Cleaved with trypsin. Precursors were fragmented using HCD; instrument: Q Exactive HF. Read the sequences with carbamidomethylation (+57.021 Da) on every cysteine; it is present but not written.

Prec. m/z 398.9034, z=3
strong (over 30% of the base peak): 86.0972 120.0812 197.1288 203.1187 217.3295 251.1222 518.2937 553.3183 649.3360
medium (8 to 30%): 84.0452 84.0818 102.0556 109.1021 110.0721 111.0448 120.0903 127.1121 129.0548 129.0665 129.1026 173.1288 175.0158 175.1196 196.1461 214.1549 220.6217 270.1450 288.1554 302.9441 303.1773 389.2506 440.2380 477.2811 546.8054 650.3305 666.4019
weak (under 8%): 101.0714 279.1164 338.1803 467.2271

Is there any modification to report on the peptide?
No modification to report.

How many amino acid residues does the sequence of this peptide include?
Residues: 10.

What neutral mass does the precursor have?
M = (m/z − 1.00728) × 3 = 1193.688 Da.

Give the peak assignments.
* 175.1196 = y1
* 303.1773 = y2
* 440.2380 = y3
* 220.6217 = y3^2
* 553.3183 = y4
* 666.4019 = y5
* 477.2811 = y8^2
* 101.0714 = a1
* 214.1549 = a2
* 270.1450 = internal ISS-H2O
* 288.1554 = internal ISS
* 84.0452 = Q-NH3 immonium
* 86.0972 = L/I immonium
* 110.0721 = H immonium

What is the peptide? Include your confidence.
QISSILLHQR
Estimated probability: 99%

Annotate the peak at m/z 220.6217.
m/z 220.6217 is labelled y3^2, which refers to the last 3 residues (HQR), charge 2+.

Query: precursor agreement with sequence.
Calculated m/z: 398.9033; error: +0.3 ppm.

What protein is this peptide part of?
Zinc finger protein 667 (ZNF667, Q5HYK9), residues 183 to 192.